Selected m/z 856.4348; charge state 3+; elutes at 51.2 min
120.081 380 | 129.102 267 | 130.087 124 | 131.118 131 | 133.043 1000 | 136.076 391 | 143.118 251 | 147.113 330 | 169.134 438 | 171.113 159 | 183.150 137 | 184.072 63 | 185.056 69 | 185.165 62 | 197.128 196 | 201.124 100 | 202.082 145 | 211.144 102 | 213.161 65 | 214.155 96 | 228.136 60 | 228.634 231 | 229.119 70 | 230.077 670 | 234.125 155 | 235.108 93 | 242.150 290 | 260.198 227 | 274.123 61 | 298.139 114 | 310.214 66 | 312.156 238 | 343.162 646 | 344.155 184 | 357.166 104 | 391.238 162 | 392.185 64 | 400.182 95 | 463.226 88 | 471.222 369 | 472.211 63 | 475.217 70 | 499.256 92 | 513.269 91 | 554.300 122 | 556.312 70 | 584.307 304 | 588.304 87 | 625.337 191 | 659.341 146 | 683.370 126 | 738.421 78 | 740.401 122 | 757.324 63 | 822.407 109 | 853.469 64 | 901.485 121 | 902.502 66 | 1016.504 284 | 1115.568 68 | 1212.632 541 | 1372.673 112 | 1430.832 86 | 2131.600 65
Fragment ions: 129.102 [y1-H2O], 130.087 [y1-NH3], 133.043 [imm(C(cam))], 136.076 [imm(Y)], 143.118 [int. GI-CO], 147.113 [y1], 169.134 [int. PV-CO], 171.113 [int. GI], 185.165 [int. IV-CO], 197.128 [int. PV], 201.124 [int. DI-CO], 202.082 [a2], 213.161 [int. IV], 214.155 [int. IQ-CO], 228.136 [int. IN], 229.119 [int. DI], 230.077 [b2], 235.108 [int. AY], 242.150 [int. IQ], 260.198 [y2], 274.123 [int. LC[Carbamidomethyl]], 312.156 [int. PVD], 343.162 [b3], 391.238 [y3], 400.182 [int. GIND], 471.222 [b4], 475.217 [int. PVDY], 554.300 [y4], 556.312 [a5], 584.307 [b5], 588.304 [int. PVDYL], 625.337 [y5], 659.341 [int. PVDYLA], 683.370 [b6], 738.421 [y6], 740.401 [b7], 853.469 [b8], 901.485 [y7], 1016.504 [y8], 1115.568 [y9], 1212.632 [y10], 1372.673 [y11]
Matches: {"NDIQIVGINDLC[Carbamidomethyl]PVDYLAYMLK": "99%"}
Mods: carbamidomethylation on C12
Elemental formula: C115H183N27O35S2
Monoisotopic mass: 2566.2811 Da
Precursor mass error: +0.6 ppm
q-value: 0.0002
Observed mass: 2566.283 Da
Residues whose order the peaks leave open: N1-D2, N9-L11

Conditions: The digestion used trypsin. The instrument in this experiment was Q Exactive HF; ions were fragmented by HCD.